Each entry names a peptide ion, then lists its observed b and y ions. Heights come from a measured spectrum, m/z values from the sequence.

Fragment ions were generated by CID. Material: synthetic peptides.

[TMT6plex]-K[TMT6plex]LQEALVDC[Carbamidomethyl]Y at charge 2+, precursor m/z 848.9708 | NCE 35
[342.112] 300 y2; [457.139] 200 y3; [514.829] 2400 b5^2
[556.207] 100 y4; [571.371] 3601 b6^2; [587.428] 400 b1
[620.905] 3401 b7^2; [669.291] 400 y5; [678.419] 9999 b8^2
[700.512] 300 b2; [758.434] 1700 b9^2; [828.571] 500 b3
[957.613] 700 b4; [1028.651] 800 b5; [1141.734] 1100 b6
[1240.803] 1100 b7; [1355.830] 600 b8

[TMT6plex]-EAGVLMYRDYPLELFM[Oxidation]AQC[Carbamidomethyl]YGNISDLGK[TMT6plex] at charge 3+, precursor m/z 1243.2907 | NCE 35
[359.213] 800 b1; [376.276] 1999 y1; [430.250] 800 b2
[431.266] 400 y6^2; [433.297] 1600 y2; [487.271] 1200 b3
[488.287] 400 y7^2; [546.381] 5600 y3; [575.318] 800 b8^2
[586.340] 1999 b4; [632.831] 7597 b9^2; [661.408] 5200 y4
[699.424] 2800 b5; [714.363] 1600 b10^2; [742.374] 1200 y11^2
[748.440] 6000 y5; [762.890] 1999 b11^2; [777.893] 800 y12^2
[819.432] 1999 b12^2; [830.464] 1200 b6; [851.411] 1600 y13^2
[861.524] 3999 y6; [883.953] 9599 b13^2; [924.945] 1600 y14^2
[940.495] 5200 b14^2; [975.567] 2400 y7; [981.487] 1600 y15^2
[993.528] 1999 b7; [1014.029] 5200 b15^2; [1032.589] 7597 y8
[1046.008] 2400 y16^2; [1087.547] 3601 b16^2; [1102.550] 1600 y17^2
[1123.065] 3999 b17^2; [1149.629] 3999 b8; [1151.076] 1600 y18^2
[1187.095] 6401 b18^2; [1195.652] 9999 y9; [1264.656] 4399 b9
[1267.110] 3200 b19^2; [1290.122] 800 y20^2; [1348.642] 1200 b20^2
[1355.683] 3601 y10; [1368.172] 1200 y21^2; [1377.152] 1999 b21^2
[1427.719] 3999 b10; [1434.174] 2800 b22^2; [1449.704] 1200 y22^2
[1483.741] 3200 y11; [1490.716] 3200 b23^2; [1515.224] 400 y23^2
[1524.772] 1999 b11; [1534.232] 1600 b24^2; [1554.778] 2800 y12
[1571.766] 1999 y24^2; [1591.745] 4799 b25^2; [1621.300] 1600 y25^2
[1637.856] 1999 b12; [1648.287] 2800 b26^2; [1649.811] 1200 y26^2
[1676.798] 1200 b27^2; [1685.330] 400 y27^2; [1701.814] 1600 y13
[1766.898] 1999 b13; [1848.882] 1200 y14; [1879.983] 800 b14
[1961.966] 800 y15

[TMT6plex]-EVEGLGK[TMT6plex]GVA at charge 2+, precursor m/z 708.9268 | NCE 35
[246.145] 100 y3; [330.716] 100 y5^2; [359.213] 5000 b1
[415.768] 200 y7^2; [458.281] 2700 b2; [529.824] 200 y9^2
[586.358] 6298 b7^2; [587.324] 7299 b3; [603.403] 1000 y4
[614.869] 9799 b8^2; [644.345] 2500 b4; [660.424] 4499 y5
[664.403] 9999 b9^2; [757.429] 2900 b5; [773.508] 1100 y6
[814.451] 1000 b6; [830.530] 7797 y7; [959.572] 4099 y8
[1058.641] 4199 y9; [1171.709] 500 b7

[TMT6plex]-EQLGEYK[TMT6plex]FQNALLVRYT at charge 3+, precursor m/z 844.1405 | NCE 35
[359.213] 1730 b1; [439.230] 961 y3; [487.271] 2500 b2
[538.298] 1153 y4; [539.306] 192 y9^2; [600.355] 1730 b3
[651.382] 1730 y5; [653.874] 6152 b7^2; [657.377] 1153 b4
[727.408] 3268 b8^2; [764.466] 1922 y6; [786.419] 4420 b5
[791.469] 5384 y11^2; [835.504] 961 y7; [848.459] 2692 b10^2
[873.001] 6920 y12^2; [883.978] 8648 b11^2; [937.522] 384 y13^2
[940.520] 9999 b12^2; [949.547] 2692 y8; [966.033] 6152 y14^2
[997.062] 8264 b13^2; [1022.575] 2884 y15^2; [1046.596] 3076 b14^2
[1077.605] 3844 y9; [1086.604] 3652 y16^2; [1124.646] 384 b15^2
[1224.674] 2306 y10

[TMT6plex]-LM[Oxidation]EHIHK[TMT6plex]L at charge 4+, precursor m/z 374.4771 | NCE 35
[132.102] 500 y1; [245.184] 200 y2^2; [292.859] 600 y5^3
[313.713] 1200 y3^2; [335.873] 300 y6^3; [336.183] 7499 b6^3
[343.254] 1200 b1; [378.699] 200 b4^2; [435.241] 400 b5^2
[438.784] 1200 y5^2; [455.269] 9999 b7^3; [489.360] 1700 y2
[490.290] 800 b2; [503.306] 2300 y6^2; [619.332] 300 b3
[626.419] 300 y3

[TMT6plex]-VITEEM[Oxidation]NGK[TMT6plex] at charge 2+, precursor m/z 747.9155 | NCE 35
[329.239] 6664 b1; [376.276] 6664 y1; [433.297] 3332 y2
[442.323] 3332 b2; [672.413] 6664 b4; [694.376] 9999 y4
[801.456] 6664 b5; [1053.508] 3332 y7; [1166.592] 3332 y8

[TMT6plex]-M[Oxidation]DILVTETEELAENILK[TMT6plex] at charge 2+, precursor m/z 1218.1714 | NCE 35
[376.276] 1999 y1; [489.360] 6000 y2; [492.233] 1999 b2
[605.317] 1999 b3; [716.487] 9999 y4; [718.401] 3999 b4
[817.469] 7997 b5; [845.529] 6000 y5; [916.567] 7997 y6
[918.517] 3999 b6; [1029.651] 7997 y7; [1047.559] 6000 b7
[1158.693] 7997 y8; [1277.650] 3999 b9; [1287.736] 6000 y9
[1388.783] 9999 y10; [1406.692] 3999 b10; [1517.826] 6000 y11
[1519.776] 6000 b11; [1590.813] 1999 b12; [1618.874] 9999 y12
[1717.942] 6000 y13; [1719.856] 3999 b13; [1831.026] 6000 y14
[1833.899] 1999 b14; [1944.110] 6000 y15; [1946.983] 1999 b15